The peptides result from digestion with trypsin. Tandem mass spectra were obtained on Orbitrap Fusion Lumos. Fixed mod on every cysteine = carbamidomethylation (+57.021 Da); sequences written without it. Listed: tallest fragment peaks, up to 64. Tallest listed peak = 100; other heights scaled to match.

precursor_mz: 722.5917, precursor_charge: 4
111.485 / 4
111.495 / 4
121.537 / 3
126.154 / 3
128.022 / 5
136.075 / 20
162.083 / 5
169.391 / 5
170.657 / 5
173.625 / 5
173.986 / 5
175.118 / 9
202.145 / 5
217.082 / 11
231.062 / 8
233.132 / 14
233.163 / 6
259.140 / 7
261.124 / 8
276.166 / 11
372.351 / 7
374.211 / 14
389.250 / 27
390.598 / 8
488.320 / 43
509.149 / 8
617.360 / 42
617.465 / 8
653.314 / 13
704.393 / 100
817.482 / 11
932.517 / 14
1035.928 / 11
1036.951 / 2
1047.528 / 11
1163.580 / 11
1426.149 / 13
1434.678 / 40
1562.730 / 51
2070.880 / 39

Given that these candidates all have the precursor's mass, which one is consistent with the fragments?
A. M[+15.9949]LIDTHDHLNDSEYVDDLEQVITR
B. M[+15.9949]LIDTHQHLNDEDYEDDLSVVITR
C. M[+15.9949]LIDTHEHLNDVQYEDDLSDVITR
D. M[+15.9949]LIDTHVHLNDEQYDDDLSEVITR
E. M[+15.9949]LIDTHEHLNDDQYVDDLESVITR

The answer is D, M[+15.9949]LIDTHVHLNDEQYDDDLSEVITR. Matched ions (b and y): 6 for A, 6 for B, 8 for C, 16 for D and 12 for E.

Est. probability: 99%
Annotation: y1 = 175.118, y2 = 276.166, y3 = 389.250, y4 = 488.320, y5 = 617.360, y6 = 704.393, y7 = 817.482, y8 = 932.517, y9 = 1047.528, b2 = 261.124, b3 = 374.211, b11^2+ = 653.314, b12 = 1434.678, b13 = 1562.730, b17 = 2070.880, b17^2+ = 1035.928, y2-17 = 259.140, a2 = 233.132, internal-DT = 217.082, internal-DD = 231.062, internal-YDDD = 509.149, Y immonium = 136.075